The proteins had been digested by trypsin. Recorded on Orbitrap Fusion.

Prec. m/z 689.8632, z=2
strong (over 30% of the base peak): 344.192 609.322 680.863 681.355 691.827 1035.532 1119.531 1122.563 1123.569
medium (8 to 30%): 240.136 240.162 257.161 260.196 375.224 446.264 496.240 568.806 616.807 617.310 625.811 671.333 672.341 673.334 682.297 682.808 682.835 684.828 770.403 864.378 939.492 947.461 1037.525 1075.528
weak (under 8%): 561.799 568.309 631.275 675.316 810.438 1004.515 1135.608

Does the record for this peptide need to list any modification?
No, none to report.

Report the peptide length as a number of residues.
12 amino acid residues.

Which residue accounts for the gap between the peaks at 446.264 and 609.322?
Observed difference: 163.058. Matching residue: tyrosine (Y). Residue mass: 163.063.

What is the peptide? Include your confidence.
- KQSPETVYADLK (confidence 99%)

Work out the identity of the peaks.
681.355 = p-NH3++, 680.863 = p-H2O++, 1123.569 = y10 13C, 1122.563 = y10, 1119.531 = b10, 1035.532 = y9, 609.322 = y5, 344.192 = b3, 770.403 = b7, 240.136 = b2-NH3, 625.811 = y11++, 446.264 = y4, 375.224 = y3, 616.807 = b11++, 260.196 = y2, 671.333 = b6, 257.161 = b2

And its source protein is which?
Efflux transporter, RND family, MFP subunit (NU08_3340, A0A444VW40, Flavobacterium anhuiense), residues 373 to 384.

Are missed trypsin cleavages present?
missed=1; after K1.

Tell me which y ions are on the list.
y2, y3, y4, y5, y9, y10 and y11.

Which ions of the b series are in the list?
b2, b3, b6, b7, b10 and b11.